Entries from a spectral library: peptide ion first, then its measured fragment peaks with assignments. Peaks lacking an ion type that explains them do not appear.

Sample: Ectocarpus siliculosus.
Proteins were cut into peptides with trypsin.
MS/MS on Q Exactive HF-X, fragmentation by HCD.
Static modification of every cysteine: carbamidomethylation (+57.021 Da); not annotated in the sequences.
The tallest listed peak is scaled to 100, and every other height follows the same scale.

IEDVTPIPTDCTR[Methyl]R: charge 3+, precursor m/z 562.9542
{171.1133, 5}[int(TP-CO)] {173.1288, 7}[int(VT-CO)] {175.1192, 29}[y1] {183.1496, 27}[int(PI-CO)] {187.1079, 11}[int(DV-CO)] {199.1079, 7}[int(TP)] {201.1235, 10}[int(VT)] {211.1447, 9}[int(PI)]
{215.1024, 14}[int(DV)] {215.1389, 72}[a2] {227.0664, 5}[int(ED-H2O)] {243.1340, 49}[b2] {245.0777, 11}[int(ED)] {298.1414, 6}[int(DVT-H2O)] {303.6609, 14}[y4++] {312.1921, 5}[int(TPI)]
{314.1347, 11}[int(PTD)] {316.1514, 15}[int(DVT)] {358.1604, 53}[b3] {361.1740, 10}[y5++] {429.2332, 8}[a4] {445.1932, 4}[int(EDVT)] {451.2197, 5}[y7-H2O++] {451.7140, 9}[y7-NH3++]
{457.2287, 4}[b4] {460.2242, 58}[y7++] {516.7609, 5}[y8++] {524.2685, 8}[int(PIPTD)] {556.2872, 4}[y9-H2O++] {556.7793, 7}[y9-NH3++] {565.2935, 79}[y9++] {589.2897, 4}[y4-NH3]
{606.3148, 33}[y4] {615.8163, 64}[y10++] {665.3505, 41}[y11++] {713.8577, 6}[y12-H2O++] {721.3370, 7}[y5] {722.8636, 100}[y12++] {778.3815, 18}[y13-H2O++] {787.3854, 44}[y13++]
{901.4297, 9}[y7-H2O] {902.4165, 17}[y7-NH3] {919.4408, 21}[y7] {1112.5439, 5}[y9-NH3] {1129.5811, 5}[y9]
P(correct): 99%

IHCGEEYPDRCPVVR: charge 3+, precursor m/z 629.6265
{133.0434, 4}[C(cam) immonium] {136.0759, 3}[Y immonium] {175.1193, 11}[y1] {223.1559, 10}[a2] {251.1504, 33}[b2] {316.1146, 5}[int(GEE)] {393.7254, 9}[y6++] {411.1807, 6}[b3]
{499.7620, 3}[y8++] {581.2964, 14}[y9++] {591.9316, 64}[y14+++] {645.8177, 5}[y10++] {738.8497, 32}[y12++] {786.4357, 2}[y6] {810.3558, 7}[y13-NH3++] {818.8651, 100}[y13++]
{981.4922, 4}[y8-NH3]
P(correct): 99%